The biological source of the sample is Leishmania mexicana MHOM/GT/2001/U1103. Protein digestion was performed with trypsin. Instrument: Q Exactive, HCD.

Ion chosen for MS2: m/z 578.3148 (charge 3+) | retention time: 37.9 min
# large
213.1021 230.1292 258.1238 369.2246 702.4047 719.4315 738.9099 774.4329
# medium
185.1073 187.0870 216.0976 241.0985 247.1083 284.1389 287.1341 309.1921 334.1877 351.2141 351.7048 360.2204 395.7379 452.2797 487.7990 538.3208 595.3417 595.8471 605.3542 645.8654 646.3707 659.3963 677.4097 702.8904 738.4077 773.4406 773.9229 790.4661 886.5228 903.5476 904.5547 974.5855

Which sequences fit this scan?
1) WAANTNTALAPPRPPR (confidence 99%)

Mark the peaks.
m/z 216.0976: NT internal
m/z 230.1292: a2
m/z 258.1238: b2
m/z 287.1341: ANT internal
m/z 351.2141: y3-H2O
m/z 351.7048: y6-NH3²⁺
m/z 360.2204: y6²⁺
m/z 369.2246: y3
m/z 395.7379: y7²⁺
m/z 452.2797: y8²⁺
m/z 487.7990: y9²⁺
m/z 538.3208: y10²⁺
m/z 595.3417: y11²⁺
m/z 595.8471: y11²⁺ 13C
m/z 605.3542: y5-NH3
m/z 645.8654: y12²⁺
m/z 646.3707: y12²⁺ 13C
m/z 702.4047: y6-NH3
m/z 702.8904: y13²⁺
m/z 719.4315: y6
m/z 738.4077: y14²⁺
m/z 738.9099: y14²⁺ 13C
m/z 773.4406: y7-NH3
m/z 773.9229: y15²⁺
m/z 790.4661: y7
m/z 886.5228: y8-NH3
m/z 903.5476: y8
m/z 904.5547: y8 13C
m/z 974.5855: y9

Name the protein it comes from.
Flagellar radial spoke protein-like (LMXM_08_29_0660, E9AM12), residues 79 to 94.

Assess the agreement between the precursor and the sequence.
Against the calculated m/z of 578.3129, the error is +3.3 ppm.

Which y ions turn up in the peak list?
y3, y6, y7, y8, y9, y10, y11, y12, y13, y14 and y15.

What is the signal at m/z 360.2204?
At m/z 360.2204 the ion is y6²⁺, which denotes the last 6 residues (PPRPPR), charge 2+.